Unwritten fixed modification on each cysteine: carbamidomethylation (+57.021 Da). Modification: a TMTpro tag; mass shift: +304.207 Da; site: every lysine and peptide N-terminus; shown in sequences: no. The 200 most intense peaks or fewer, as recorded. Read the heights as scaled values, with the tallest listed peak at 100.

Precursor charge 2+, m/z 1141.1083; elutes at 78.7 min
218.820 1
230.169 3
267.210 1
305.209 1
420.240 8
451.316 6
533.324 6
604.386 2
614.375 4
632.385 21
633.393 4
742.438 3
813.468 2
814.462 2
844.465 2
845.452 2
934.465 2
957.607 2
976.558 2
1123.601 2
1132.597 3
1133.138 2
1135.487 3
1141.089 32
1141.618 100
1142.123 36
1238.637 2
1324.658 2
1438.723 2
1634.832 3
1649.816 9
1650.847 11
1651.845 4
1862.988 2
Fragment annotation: y1 (451.316); y2 (614.375); y3 (742.438); y4 (813.468); y5 (976.558); y6 (1123.601); y8 (1324.658); y11 (1649.816); b1 (420.240); b2 (533.324); b3 (632.385); b5 (844.465); b12-17 (1650.847); a3 (604.386); p-17^2 (1132.597); b3+i (633.393); b12-17+i (1651.845)
Likeliest peptide: DLVPDLSNFYAQYK 0.99
Modified residues: only the fixed ones
Calculated monoisotopic mass: 2280.2287 Da
Mass error: -11.7 ppm
Bonds covered: 11 of 13
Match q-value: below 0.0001
Order taken from the database: P4-D5, S7-N8

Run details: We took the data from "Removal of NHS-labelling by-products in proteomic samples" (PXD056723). Organisms in this study: Homo sapiens and Bos taurus. Digested with trypsin. The fragmentation method was HCD, and the measurements were made on Orbitrap Ascend.